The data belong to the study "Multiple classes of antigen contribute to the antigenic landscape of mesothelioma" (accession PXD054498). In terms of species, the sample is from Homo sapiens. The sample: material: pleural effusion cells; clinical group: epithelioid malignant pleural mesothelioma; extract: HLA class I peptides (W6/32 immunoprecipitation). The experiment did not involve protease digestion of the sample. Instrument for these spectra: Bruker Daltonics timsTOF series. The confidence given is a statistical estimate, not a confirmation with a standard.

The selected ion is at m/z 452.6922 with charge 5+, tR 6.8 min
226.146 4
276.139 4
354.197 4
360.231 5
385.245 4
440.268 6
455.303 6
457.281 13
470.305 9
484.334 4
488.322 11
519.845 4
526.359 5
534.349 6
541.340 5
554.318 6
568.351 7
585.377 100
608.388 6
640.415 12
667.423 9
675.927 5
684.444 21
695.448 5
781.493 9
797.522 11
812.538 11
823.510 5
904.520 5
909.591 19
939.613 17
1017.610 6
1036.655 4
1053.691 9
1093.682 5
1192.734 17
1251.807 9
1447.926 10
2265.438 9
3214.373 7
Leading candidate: AGGKKVKKAAKPSVPKVPKGRK (0.99)
Calculated monoisotopic mass: 2258.4427 Da | Cleavages seen: 10 of 21 | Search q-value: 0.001 | Protein match: Histone H1.10 (H1-10, Q92522) | Position in protein: 192-213 | Precursor neutral mass: 2258.425 Da
Ion assignments:
ion	m/z
y(3)	360.231
y(8)++	455.303
b(10)++	470.305
y(4)	488.322
b(11)++	534.349
b(6)	541.340
y(5)-NH3	568.351
y(5)	585.377
y(6)-NH3	667.423
b(14)++	675.927
y(6)	684.444
b(8)	797.522
y(7)	812.538
y(8)	909.591
b(10)	939.613
y(11)	1192.734